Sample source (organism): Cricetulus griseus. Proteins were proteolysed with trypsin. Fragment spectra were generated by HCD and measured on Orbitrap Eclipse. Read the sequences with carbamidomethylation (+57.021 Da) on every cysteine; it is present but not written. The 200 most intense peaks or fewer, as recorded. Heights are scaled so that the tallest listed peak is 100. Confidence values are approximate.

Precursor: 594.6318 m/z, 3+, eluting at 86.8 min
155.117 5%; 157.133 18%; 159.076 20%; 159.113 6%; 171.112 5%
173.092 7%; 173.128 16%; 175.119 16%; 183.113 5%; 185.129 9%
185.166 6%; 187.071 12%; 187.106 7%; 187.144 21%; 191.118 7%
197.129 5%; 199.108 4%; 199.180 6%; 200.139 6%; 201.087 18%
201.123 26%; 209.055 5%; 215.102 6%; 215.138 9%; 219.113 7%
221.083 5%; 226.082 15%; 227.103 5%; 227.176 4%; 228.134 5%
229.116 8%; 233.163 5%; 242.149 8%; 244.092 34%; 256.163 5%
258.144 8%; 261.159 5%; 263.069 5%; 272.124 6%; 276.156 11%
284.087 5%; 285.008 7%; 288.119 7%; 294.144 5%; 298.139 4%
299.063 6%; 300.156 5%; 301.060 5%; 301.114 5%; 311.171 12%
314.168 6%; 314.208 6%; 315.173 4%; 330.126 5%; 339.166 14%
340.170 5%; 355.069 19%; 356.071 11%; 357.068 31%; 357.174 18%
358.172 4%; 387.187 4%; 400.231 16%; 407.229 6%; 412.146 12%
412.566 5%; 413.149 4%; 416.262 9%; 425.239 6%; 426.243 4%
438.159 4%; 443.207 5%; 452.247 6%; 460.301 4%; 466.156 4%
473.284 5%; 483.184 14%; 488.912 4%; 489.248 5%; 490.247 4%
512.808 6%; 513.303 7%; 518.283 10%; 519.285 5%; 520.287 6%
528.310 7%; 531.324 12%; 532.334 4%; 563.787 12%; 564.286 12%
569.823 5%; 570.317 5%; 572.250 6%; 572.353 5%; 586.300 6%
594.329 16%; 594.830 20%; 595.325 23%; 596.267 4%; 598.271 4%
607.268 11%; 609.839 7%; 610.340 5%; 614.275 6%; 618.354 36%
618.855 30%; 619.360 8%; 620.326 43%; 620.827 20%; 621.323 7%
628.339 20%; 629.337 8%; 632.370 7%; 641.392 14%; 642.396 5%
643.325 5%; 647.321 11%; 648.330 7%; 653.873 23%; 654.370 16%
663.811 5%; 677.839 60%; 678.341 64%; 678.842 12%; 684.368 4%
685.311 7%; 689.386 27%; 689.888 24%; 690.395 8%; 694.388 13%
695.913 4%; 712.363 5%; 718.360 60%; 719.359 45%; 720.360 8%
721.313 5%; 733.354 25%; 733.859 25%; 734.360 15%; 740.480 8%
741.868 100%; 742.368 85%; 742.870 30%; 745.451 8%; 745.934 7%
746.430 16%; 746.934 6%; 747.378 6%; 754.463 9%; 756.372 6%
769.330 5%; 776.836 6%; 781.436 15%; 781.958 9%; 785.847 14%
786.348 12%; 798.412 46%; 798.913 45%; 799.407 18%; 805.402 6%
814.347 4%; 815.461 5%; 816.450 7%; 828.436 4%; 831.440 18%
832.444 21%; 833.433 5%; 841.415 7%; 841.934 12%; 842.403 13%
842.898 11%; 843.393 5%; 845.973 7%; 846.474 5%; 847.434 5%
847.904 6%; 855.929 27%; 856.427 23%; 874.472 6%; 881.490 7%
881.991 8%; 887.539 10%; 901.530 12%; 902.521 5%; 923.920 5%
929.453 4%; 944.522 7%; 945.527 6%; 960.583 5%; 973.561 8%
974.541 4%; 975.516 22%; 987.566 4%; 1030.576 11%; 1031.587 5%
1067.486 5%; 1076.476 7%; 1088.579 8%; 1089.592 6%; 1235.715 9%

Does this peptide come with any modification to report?
Negative.

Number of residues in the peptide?
14 residues in total.

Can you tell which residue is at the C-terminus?
Residue: arginine (R).

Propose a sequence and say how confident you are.
1) ADIQDIFYREDQIR 0.99

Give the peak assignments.
a2 = 159.076; y1 = 175.119; b2 = 187.071; b3 = 300.156; y3 = 416.262; y8 2+ = 563.787; y8 2+ 13C = 564.286; y9 2+ = 620.326; y9 2+ 13C = 620.827; y10 2+ = 677.839; y10 2+ 13C = 678.341; y10 2+ 13C2 = 678.842; y11-NH3 2+ = 733.354; y11-NH3 2+ 13C = 733.859; y11-NH3 2+ 13C2 = 734.360; y11 2+ = 741.868; y11 2+ 13C = 742.368; y11 2+ 13C2 = 742.870; y12 2+ = 798.412; y12 2+ 13C = 798.913; y13 2+ = 855.929; y13 2+ 13C = 856.427
Further peaks fit a co-eluting peptide: ENLIAELEEK, charge 2, m/z 594.31; its peaks: b2 = 244.092; y2 = 276.156; b3 = 357.174; y4 = 518.283; y5 = 647.321; y6 = 718.360; y7 = 831.440; y8 = 944.522